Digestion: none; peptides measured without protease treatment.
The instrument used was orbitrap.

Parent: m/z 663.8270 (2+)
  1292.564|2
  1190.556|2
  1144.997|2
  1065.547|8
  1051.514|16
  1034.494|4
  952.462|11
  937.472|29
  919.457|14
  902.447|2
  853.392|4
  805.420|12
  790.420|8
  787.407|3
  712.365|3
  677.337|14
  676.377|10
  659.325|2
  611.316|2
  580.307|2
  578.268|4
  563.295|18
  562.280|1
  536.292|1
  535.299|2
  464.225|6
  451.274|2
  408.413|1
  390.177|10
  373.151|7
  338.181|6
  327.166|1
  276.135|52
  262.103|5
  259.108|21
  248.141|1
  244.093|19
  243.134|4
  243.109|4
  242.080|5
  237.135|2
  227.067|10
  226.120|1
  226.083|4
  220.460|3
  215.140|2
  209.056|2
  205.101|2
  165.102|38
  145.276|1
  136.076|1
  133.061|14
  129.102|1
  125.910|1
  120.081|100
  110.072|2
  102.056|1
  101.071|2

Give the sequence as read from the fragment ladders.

With a charge of 2+, the precursor at m/z 663.8270 amounts to 1325.639 Da as a neutral molecule.

For the y series, read from the C-terminus and start from water plus a proton (19.018):
y1 133.061: +114.043 = N
y2 262.103: +129.042 = E
y? 611.316: +349.213 = an open gap
y? 712.365: +101.049 = T
y? 937.472: +225.107 = maybe P + Q; order not shown
y? 1051.514: +114.042 = N
Delta (MH+ - last y): 275.13 = maybe F + Q, or K + M(+15.99); order not shown

From a start of one proton (1.007), the b ions read from the N-terminal end:
b2 276.135: +275.128 = maybe F + Q, or K + M(+15.99); order not shown
b3 390.177: +114.042 = N
b? 853.392: +463.215 = an open gap
b? 952.462: +99.070 = V
b? 1065.547: +113.085 = L/I
Delta (MH+ - H2O - last b): 243.09 = maybe D + Q, or E + N, or G + W; order not shown

b 853.392 plus y 611.316 differs from the neutral mass plus two protons by 137.05 = H

Result: (275.128 Da)N(225.107 Da)THVLEN, incomplete where a mass is shown. Leu and Ile weigh the same, so both are written L.

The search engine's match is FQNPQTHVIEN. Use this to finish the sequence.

The gap of 275.128 is FQ, calculated 275.127.
The gap of 225.107 is PQ, calculated 225.111.
Its calculated mass is 1325.636 Da, and the precursor gives 1325.639.

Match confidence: very strong
What each peak is:
  101.07 Imm-Q
  102.06 Imm-E
  110.07 Imm-H
  120.08 Imm-F
  133.06 y1
  215.14 int(IE-CO)
  226.12 int(PQ)
  237.14 int(HV)
  243.11 int(QN)
  243.13 int(IE)
  244.09 y2-H2O
  248.14 a2
  259.11 b2-NH3
  262.10 y2
  276.14 b2
  327.17 int(PQT)
  338.18 int(THV)
  373.15 b3-NH3
  390.18 b3
  464.23 int(PQTH)
  563.30 int(PQTHV)
  611.32 y5
  676.38 int(PQTHVI)
  712.37 y6
  853.39 b7
  919.46 y8-H2O
  937.47 y8
  952.46 b8
  1034.49 y9-NH3
  1051.51 y9
  1065.55 b9